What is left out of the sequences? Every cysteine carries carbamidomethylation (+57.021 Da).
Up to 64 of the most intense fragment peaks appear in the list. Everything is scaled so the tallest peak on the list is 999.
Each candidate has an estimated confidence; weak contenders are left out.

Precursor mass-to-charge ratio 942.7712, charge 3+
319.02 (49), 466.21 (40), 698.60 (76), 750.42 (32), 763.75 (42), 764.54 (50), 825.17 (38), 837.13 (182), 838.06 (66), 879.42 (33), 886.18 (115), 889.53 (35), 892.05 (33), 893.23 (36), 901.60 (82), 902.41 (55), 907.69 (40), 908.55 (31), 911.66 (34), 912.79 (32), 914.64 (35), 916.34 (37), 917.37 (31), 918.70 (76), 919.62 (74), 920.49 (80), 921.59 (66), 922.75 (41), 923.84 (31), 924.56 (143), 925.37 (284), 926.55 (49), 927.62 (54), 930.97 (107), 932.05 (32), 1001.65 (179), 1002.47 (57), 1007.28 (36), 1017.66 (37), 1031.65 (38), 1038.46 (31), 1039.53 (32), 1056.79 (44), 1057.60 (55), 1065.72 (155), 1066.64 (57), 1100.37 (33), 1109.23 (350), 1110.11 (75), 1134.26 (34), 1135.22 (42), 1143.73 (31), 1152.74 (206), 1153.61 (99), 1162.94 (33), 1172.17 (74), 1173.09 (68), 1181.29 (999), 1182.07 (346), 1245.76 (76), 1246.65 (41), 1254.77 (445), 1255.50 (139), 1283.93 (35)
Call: [Acetyl]-EFFGSSQLSQFMDQNNPLSEITHK
Certainty: fairly confident, 85%
Competing matches: n/a
PTMs: acetylation on the N-terminus | Calculated monoisotopic mass: 2825.2967 Da | Backbone bonds with an ion: 8 of 23 | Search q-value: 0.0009 | Stretches of unproven order: E1-F2, G4-S5, L8-S9, Q10-M12, D13-N16, P17-K24
Peaks accounted for: 698.60 y12++, 837.13 y22+++, 886.18 b15-H2O++ or y23+++, 901.60 y15++, 920.49 b8-H2O, 924.56 y8, 1001.65 y17++, 1065.72 y18++, 1109.23 y19++, 1152.74 y10 or y20++, 1181.29 y21++, 1254.77 y22++

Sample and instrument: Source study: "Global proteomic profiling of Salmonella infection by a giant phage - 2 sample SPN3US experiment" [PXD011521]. Digested with trypsin. MS instrument: LTQ Orbitrap Velos. Fragments were measured at unit resolution, so match them within 0.5 m/z.